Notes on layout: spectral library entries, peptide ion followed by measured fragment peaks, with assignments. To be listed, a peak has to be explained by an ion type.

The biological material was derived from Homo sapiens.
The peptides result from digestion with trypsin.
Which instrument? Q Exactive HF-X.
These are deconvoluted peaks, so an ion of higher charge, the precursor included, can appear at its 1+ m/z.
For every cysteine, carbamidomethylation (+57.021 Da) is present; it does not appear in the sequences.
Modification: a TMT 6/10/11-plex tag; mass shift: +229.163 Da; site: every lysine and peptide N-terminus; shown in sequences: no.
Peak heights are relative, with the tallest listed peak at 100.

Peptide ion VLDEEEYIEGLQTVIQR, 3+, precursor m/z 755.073
102.055 16 E immonium
136.076 80 Y immonium
175.119 69 y1
230.170 100 cleaved tag
416.261 15 y3
557.350 17 b3
616.379 18 y5
686.391 15 b4
744.438 21 y6
815.436 24 b5
914.541 23 y8
944.478 67 b6
1043.585 23 y9
1107.540 33 b7
Match confidence: 99%

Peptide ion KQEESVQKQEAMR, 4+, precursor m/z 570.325
158.092 1 y1-NH3
175.119 7 y1
230.170 8 cleaved tag
377.196 3 y3
559.433 2 a1
587.427 2 b1
687.492 1 a2
816.534 1 a3
844.529 2 b3
945.577 1 a4
973.572 3 b4
1060.604 4 b5
1159.672 2 b6
1287.729 1 b7
1305.709 2 y9
1434.756 2 y10
1644.989 5 b8
1691.857 2 y12
1773.049 3 b9
1874.097 2 a10
1902.090 10 b10
1973.128 6 b11
2278.279 100 precursor
Match confidence: 99%